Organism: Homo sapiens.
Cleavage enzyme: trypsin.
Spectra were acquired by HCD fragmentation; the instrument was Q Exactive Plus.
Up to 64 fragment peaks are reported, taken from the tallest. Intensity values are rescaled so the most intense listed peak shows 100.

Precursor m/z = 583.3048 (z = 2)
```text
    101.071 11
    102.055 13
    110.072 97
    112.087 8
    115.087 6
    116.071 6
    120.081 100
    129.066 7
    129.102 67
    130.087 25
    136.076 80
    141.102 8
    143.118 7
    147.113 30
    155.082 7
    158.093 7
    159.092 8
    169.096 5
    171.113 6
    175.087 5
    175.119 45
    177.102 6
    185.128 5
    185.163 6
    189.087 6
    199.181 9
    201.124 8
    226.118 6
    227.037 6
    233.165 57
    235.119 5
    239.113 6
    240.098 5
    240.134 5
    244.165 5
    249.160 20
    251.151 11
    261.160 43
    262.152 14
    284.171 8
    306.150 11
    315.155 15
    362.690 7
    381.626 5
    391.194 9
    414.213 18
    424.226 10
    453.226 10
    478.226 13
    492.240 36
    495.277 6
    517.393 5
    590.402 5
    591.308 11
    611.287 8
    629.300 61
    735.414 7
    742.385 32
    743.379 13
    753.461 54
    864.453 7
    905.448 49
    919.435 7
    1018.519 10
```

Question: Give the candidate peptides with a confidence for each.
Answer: {"FLYLHTSER": "very high"}

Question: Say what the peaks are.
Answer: 102.055 = imm(E), 110.072 = imm(H), 112.087 = imm(R-NH3), 120.081 = imm(F), 136.076 = imm(Y), 158.093 = y1-NH3+, 175.119 = y1+, 189.087 = int TS, 233.165 = a2+, 239.113 = int HT, 251.151 = int LH, 261.160 = b2+, 306.150 = y5-H2O++, 315.155 = y5++, 362.690 = y6-H2O++, 391.194 = y3+, 414.213 = int YLH, 424.226 = b3+, 453.226 = y7++, 492.240 = y4+, 611.287 = y5-H2O+, 629.300 = y5+, 742.385 = y6+, 905.448 = y7+